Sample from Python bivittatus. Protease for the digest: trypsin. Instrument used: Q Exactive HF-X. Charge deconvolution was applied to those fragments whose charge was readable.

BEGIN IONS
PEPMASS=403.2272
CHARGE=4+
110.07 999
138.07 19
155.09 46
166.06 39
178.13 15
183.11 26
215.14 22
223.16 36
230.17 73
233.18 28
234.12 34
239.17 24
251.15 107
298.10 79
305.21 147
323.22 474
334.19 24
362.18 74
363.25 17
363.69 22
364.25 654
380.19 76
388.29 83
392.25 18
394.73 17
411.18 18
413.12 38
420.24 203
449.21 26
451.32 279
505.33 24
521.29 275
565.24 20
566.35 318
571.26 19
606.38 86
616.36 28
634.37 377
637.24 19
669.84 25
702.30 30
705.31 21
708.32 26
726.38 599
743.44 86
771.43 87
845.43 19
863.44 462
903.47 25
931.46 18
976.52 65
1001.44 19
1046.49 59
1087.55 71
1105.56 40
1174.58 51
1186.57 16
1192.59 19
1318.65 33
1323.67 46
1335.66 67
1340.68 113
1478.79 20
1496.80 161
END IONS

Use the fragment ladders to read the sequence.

Taking the precursor at m/z 403.2272 with its charge of 4+, we get a neutral mass of 1608.880 Da.

The y series goes from the C-terminus, and its starting value is water plus a proton (19.018):
y1 451.32: +432.30 = K(+304.21)
y2 566.35: +115.03 = D
y3 726.38: +160.03 = C(+57.02)
y4 863.44: +137.06 = H
y5 976.52: +113.08 = L/I
y6 1105.56: +129.04 = E
y7 1192.59: +87.03 = S
Spacing between the final y ion and MH+: 417.30 = L/I with the terminal +304.21

b series, reading in from the N-terminus, initial value a proton (1.007):
b2 505.33: +504.32 = a mass that would fit L/I + S, or T + V, after taking off the terminal +304.21
b3 634.37: +129.04 = E

Match: [TMTpro]-LSELHC[Carbamidomethyl]DK[TMTpro], calculated mass 1608.879 Da. The mass differences alone cannot distinguish L from I.

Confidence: very high
Fragment matches: {"Imm-H": 110.07, "int(LH-CO)": 223.16, "int(LH)": 251.15, "int(HC[Carbamidomethyl])": 298.10, "tag ion": 305.21, "int(ELH-H2O)": 362.18, "y3 2+": 363.69, "int(ELH)": 380.19, "int(LHC[Carbamidomethyl])": 411.18, "int(HC[Carbamidomethyl]D)": 413.12, "y1": 451.32, "b2": 505.33, "y2": 566.35, "a3": 606.38, "b3-H2O": 616.36, "b3": 634.37, "y3": 726.38, "y4-H2O": 845.43, "y4": 863.44, "y5": 976.52, "y6-H2O": 1087.55, "y6": 1105.56, "y7-H2O": 1174.58, "y7": 1192.59}